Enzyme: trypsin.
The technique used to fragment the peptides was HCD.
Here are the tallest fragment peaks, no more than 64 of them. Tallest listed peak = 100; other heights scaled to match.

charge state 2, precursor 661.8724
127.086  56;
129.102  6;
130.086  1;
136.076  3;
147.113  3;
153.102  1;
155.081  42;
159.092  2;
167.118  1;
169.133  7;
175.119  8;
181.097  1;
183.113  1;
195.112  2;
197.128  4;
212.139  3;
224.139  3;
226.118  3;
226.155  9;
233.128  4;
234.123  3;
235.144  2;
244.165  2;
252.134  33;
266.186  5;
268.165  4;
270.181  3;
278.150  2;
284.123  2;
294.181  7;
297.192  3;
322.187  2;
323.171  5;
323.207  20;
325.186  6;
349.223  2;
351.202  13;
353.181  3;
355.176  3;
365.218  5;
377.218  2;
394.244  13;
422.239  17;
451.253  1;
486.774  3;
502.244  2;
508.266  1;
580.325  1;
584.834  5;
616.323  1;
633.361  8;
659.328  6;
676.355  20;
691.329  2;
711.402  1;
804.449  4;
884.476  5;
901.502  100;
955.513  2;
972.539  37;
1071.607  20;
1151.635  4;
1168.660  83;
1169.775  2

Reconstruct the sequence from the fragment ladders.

The precursor at m/z 661.8724 with charge 2+ has a neutral mass of 1321.730 Da.

Reading the y ions from the C-terminus, with water plus a proton (19.018) as the start:
y1 175.119: +156.101 = R
y2 322.187: +147.068 = F
y3 508.266: +186.079 = W
y5 676.355: +168.089 = maybe A + P; order not shown
y6 804.449: +128.094 = K
y7 901.502: +97.053 = P
y8 972.539: +71.037 = A
y9 1071.607: +99.068 = V
y10 1168.660: +97.053 = P
Delta mass, final y ion to intact peptide (MH+): 154.08 = maybe G + P; order not shown

b-ion series, N-terminus onward, starting at 1.007 (a proton):
b2 155.081: +154.074 = maybe G + P; order not shown
b3 252.134: +97.053 = P
b4 351.202: +99.068 = V
b5 422.239: +71.037 = A

Partial sequence: [154.074 Da]PVAPK[168.089 Da]WFR.

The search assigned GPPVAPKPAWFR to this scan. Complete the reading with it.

The gap of 154.074 is GP, calculated 154.074.
The gap of 168.089 is PA, calculated 168.090.
Its calculated mass is 1321.730 Da, and the precursor gives 1321.730.

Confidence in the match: 99%
Identified fragments: 127.09 -> a2, 155.08 -> b2, 159.09 -> imm(W), 167.12 -> int PP-CO, 169.13 -> int PV-CO, 175.12 -> y1, 195.11 -> int PP, 197.13 -> int PV, 224.14 -> a3, 226.16 -> int PK, 234.12 -> b3-H2O, 252.13 -> b3, 268.17 -> int PVA, 294.18 -> int PPV, 297.19 -> int APK, 322.19 -> y2, 323.21 -> a4, 351.20 -> b4, 355.18 -> int PAW, 365.22 -> int PPVA, 394.24 -> a5, 422.24 -> b5, 451.25 -> y7^2+, 486.77 -> y8^2+, 502.24 -> int PAWF, 508.27 -> y3, 580.33 -> int PKPAW, 584.83 -> y10^2+, 633.36 -> y11^2+, 659.33 -> y5-NH3, 676.36 -> y5, 804.45 -> y6, 884.48 -> y7-NH3, 901.50 -> y7, 955.51 -> y8-NH3, 972.54 -> y8, 1071.61 -> y9, 1151.64 -> y10-NH3, 1168.66 -> y10